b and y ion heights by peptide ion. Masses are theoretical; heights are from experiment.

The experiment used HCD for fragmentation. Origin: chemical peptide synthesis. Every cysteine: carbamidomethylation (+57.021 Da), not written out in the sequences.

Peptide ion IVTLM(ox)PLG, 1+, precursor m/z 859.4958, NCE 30
189.123  50 y2
213.160  260 b2
286.176  999 y3
314.207  599 b3
427.292  490 b4
433.212  629 y4
574.327  410 b5

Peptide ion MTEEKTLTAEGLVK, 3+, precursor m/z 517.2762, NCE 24
147.113  60 y1
233.095  180 b2
246.181  10 y2
308.687  10 y6++
359.211  60 y7++
416.287  50 y4
417.207  10 b7++
530.324  40 y10++
545.329  80 y5
594.845  80 y11++
596.282  10 b11++
616.366  150 y6
619.276  20 b5
659.367  440 y12++
702.358  20 b13++
709.891  999 y13++
717.414  200 y7
720.323  40 b6
830.498  40 y8
833.407  20 b7
931.546  60 y9

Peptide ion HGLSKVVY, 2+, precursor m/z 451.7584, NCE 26
182.081  160 y1
195.088  90 b2
281.150  270 y2
308.172  40 b3
311.687  150 b6++
361.221  999 b7++
395.204  30 b4
523.299  190 b5
595.345  40 y5
622.367  250 b6
708.429  40 y6
721.436  100 b7
765.451  150 y7

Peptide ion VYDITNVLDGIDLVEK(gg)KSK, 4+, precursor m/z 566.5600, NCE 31
147.113  20 y1
234.145  40 y2
263.139  40 b2
362.240  30 y3
378.166  90 b3
416.748  10 y6++
473.290  40 y7++
486.944  20 y12+++
491.250  50 b4
530.803  110 y8++
587.346  50 y9++
592.298  30 b5
604.378  50 y4
615.856  300 y10++
673.370  999 y11++
706.341  160 b6
729.912  629 y12++
733.420  100 y5
779.446  70 y13++
805.409  130 b7
832.489  90 y6
836.467  40 y14++
886.991  70 y15++
945.573  50 y7
1060.600  90 y8